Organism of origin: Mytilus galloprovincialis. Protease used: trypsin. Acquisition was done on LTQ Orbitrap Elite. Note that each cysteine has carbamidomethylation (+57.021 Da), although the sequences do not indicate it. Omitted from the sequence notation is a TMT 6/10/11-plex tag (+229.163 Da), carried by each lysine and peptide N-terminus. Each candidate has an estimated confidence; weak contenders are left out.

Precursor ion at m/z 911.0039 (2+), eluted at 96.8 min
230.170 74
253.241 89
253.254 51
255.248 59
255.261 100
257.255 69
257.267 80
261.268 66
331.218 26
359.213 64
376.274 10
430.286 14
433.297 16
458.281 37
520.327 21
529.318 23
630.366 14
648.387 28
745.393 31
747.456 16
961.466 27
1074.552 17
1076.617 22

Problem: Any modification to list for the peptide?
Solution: Yes, the peptide has deamidation on N5.

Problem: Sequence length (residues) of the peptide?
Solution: 13 residues long.

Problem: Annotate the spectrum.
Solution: 376.27 y1, 433.30 y2, 520.33 y3, 648.39 y4, 747.46 y5, 1076.62 y8, 359.21 b1, 458.28 b2, 529.32 b3, 630.37 b4, 745.39 b5, 961.47 b7, 1074.55 b8, 331.22 a1, 430.29 a2, 230.17 cleaved tag

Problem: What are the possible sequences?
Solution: EVATN[+0.9840]SELVQSGK (99%)